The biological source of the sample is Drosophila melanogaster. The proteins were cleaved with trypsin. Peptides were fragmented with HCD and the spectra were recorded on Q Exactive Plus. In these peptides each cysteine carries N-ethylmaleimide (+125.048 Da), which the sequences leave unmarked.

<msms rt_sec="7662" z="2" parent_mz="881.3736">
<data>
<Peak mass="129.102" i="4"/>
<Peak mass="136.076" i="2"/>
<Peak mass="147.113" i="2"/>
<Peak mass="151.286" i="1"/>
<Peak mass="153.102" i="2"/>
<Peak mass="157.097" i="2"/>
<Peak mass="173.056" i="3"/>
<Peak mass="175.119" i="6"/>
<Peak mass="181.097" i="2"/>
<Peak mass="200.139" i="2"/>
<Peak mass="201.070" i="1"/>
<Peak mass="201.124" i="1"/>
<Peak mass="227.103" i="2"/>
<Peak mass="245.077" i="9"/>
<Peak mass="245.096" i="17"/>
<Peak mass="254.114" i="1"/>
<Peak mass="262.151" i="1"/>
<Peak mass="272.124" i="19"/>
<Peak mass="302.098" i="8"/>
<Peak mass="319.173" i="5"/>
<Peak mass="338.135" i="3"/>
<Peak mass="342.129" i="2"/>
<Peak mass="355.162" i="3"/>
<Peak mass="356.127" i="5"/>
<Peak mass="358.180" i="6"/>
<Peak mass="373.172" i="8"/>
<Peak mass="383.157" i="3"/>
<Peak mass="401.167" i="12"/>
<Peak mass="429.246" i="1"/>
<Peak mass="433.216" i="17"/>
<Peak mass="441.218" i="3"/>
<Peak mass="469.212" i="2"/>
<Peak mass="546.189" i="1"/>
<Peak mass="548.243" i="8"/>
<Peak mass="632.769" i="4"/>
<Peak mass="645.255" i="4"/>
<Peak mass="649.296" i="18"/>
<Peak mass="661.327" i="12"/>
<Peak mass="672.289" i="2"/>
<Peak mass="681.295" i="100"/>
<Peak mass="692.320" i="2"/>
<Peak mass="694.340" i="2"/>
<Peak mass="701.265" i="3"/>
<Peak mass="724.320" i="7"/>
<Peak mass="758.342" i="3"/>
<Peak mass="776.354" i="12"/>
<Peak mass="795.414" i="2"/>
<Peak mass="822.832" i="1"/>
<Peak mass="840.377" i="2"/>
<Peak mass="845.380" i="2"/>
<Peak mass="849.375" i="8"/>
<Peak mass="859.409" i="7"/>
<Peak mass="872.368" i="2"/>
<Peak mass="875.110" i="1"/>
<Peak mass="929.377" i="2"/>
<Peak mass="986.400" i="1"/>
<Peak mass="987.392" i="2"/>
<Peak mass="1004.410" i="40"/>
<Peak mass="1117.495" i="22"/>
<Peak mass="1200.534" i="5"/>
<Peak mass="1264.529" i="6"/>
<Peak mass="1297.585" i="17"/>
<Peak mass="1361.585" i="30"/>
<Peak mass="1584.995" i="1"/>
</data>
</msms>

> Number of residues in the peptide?
15 residues in total.

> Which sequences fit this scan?
VGDEPM[Oxidation]ICDLDNGSR
Estimated confidence: 0.99

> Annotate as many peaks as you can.
129.10 is a2, 157.10 is b2, 173.06 is GD internal, 175.12 is y1, 227.10 is EP internal, 245.08 is DE internal, 245.10 is PM[Oxidation] internal, 254.11 is b3-H2O, 262.15 is y2, 272.12 is b3, 302.10 is GDE internal, 319.17 is y3, 342.13 is DEP internal, 358.18 is PM[Oxidation]I internal, 373.17 is a4, 383.16 is b4-H2O, 401.17 is b4, 433.22 is y4, 548.24 is y5, 632.77 is y10^2, 645.26 is b6, 649.30 is y11-CH4SO^2, 661.33 is y6, 672.29 is y11-H2O^2, 681.30 is y11^2, 694.34 is b7-CH4SO, 701.27 is PM[Oxidation]ICD internal, 758.34 is b7, 776.35 is y7, 822.83 is y14-H2O^2, 849.38 is precursor-CH4SO^2, 872.37 is precursor-H2O^2, 986.40 is b8, 987.39 is y8-NH3, 1004.41 is y8, 1117.50 is y9, 1200.53 is y10-CH4SO, 1264.53 is y10, 1297.59 is y11-CH4SO, 1361.59 is y11

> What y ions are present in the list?
y1, y2, y3, y4, y5, y6, y7, y8, y9, y10 and y11.

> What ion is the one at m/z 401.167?
m/z 401.167 corresponds to b4, i.e. the first 4 residues (VGDE), charge 1+.

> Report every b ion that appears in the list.
b2, b3, b4, b6, b7 and b8.

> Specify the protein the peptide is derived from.
Probable ubiquitin carboxyl-terminal hydrolase FAF (faf, P55824), residues 1288 to 1302.